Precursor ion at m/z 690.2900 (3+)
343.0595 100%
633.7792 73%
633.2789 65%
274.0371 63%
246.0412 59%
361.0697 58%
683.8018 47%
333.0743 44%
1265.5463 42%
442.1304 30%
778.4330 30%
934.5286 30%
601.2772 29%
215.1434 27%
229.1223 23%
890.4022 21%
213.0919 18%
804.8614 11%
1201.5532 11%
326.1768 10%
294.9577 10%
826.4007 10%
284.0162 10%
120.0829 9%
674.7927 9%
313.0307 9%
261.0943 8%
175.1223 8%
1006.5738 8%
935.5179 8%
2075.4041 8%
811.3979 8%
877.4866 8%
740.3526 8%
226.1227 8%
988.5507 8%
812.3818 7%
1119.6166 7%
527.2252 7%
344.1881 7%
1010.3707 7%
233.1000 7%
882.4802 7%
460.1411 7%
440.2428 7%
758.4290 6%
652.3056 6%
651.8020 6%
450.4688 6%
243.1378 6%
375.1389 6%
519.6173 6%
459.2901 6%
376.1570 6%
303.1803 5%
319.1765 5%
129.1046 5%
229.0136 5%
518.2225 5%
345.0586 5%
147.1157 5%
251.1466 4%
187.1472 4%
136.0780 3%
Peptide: NC[Carbamidomethyl]SVELTPDYSM[Oxidation]ESHQR (0.90)
Modifications: carbamidomethylation on C2 and oxidation on M12
Calculated mass: 2067.8626 Da
Precursor mass error: -7.0 ppm
Share of listed intensity explained: 32%
Species: Homo sapiens
Neutral mass: 2067.848 Da
Residues the ladder does not order: N1-V4, P8-D9, S11-S14
Annotated peaks:
136.0780  immonium Y
175.1223  y1
303.1803  y2
440.2428  y3
518.2225  y8-H2O²⁺
527.2252  y8²⁺
601.2772  y10-CH4SO²⁺
633.2789  y10²⁺
633.7792  y10²⁺ isotope
651.8020  y11-CH4SO²⁺
652.3056  y11-CH4SO²⁺ isotope
674.7927  y11-H2O²⁺
683.8018  y11²⁺
740.3526  y12²⁺
804.8614  y13²⁺
890.4022  y7
1265.5463  y10

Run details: Species sampled: Homo sapiens. The proteins underwent trypsin digestion. Tandem mass spectra were obtained by HCD.